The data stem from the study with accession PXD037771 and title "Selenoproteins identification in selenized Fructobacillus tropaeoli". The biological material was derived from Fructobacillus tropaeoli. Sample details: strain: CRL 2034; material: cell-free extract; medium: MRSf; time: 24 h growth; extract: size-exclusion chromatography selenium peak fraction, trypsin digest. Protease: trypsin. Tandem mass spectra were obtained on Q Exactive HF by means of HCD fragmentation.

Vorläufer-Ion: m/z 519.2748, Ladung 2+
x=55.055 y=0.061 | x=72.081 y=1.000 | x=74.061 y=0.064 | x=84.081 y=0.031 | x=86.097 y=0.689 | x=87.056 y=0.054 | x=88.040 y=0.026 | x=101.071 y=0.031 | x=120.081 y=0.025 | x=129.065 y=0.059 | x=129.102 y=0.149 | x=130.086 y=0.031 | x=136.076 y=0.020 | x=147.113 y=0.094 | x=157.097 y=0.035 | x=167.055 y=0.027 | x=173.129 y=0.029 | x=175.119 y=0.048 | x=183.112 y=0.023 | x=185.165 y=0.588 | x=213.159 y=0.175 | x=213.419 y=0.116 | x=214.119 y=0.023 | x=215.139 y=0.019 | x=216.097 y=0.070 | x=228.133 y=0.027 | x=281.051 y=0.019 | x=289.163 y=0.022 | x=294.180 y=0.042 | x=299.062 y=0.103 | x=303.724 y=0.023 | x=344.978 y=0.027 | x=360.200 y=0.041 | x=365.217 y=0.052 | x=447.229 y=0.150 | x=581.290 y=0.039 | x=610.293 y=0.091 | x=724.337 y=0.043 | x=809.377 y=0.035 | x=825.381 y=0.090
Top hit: VITNYSANR
ID confidence: 0.99
PTMs: none | Molecular formula: C44H72N14O15 | Matched intensity: 74% | Bond coverage: 7 of 8 | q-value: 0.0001 | Protein match: Capsular polysaccharide biosynthesis protein YveK (YveK) (R53137_KAKDMLNK_00472, A0ABM9MQW3) | Protein's organism: Fructobacillus tropaeoli | Observed mass: 1036.535 Da | Residues whose order the peaks leave open: V1-I2
Labelled peaks: 175.119 y1, 289.163 y2, 360.200 y3, 447.229 y4, 610.293 y5, 724.337 y6, 825.381 y7, 213.159 b2, 185.165 a2, 215.139 IT internal, 216.097 TN internal, 72.081 imm(V), 74.061 imm(T), 86.097 imm(L/I), 87.056 imm(N), 136.076 imm(Y)
Another precursor seems to contribute: AGVNNSEAFK (2+), giving 129.065 b2, 147.113 y1, 228.133 b3, 294.180 y2, 365.217 y3, 581.290 y5, 809.377 y7